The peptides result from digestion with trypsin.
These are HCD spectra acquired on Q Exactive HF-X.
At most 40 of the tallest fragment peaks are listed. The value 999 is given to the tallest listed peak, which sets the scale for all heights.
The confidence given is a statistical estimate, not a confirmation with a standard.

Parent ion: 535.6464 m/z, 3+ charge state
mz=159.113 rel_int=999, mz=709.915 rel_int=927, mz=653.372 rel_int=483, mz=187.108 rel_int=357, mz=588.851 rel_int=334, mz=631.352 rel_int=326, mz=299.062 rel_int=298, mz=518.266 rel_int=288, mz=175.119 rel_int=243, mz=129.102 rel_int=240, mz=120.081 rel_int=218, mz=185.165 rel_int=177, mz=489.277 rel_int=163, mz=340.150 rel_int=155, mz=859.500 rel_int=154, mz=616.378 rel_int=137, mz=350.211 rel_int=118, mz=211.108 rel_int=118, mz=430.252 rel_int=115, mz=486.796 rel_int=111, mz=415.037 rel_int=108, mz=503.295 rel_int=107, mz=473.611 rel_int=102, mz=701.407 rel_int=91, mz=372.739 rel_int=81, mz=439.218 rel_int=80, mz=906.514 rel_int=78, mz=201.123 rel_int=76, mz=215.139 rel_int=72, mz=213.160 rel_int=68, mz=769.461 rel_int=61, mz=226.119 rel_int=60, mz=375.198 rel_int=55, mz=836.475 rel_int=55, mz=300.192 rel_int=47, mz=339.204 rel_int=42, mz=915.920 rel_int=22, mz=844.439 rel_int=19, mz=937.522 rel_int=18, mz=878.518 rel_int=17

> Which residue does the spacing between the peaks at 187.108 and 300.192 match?
Spacing 113.084 -> leucine or isoleucine (L/I), residue mass 113.084.

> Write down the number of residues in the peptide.
It has 14 residues.

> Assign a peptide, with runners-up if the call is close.
1) SVLEALRHPIQVSR [99%]

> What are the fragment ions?
a2 = 159.11; y12^2 = 709.92; y11^2 = 653.37; b2 = 187.11; y10^2 = 588.85; y1 = 175.12; int(VL-CO) = 185.17; y4 = 489.28; y6^2 = 350.21; y12^3 = 473.61; y12-NH3^2 = 701.41; b8 = 906.51; int(VL) = 213.16; b7 = 769.46; y7 = 836.48; b3 = 300.19; int(PIQ) = 339.20; a8 = 878.52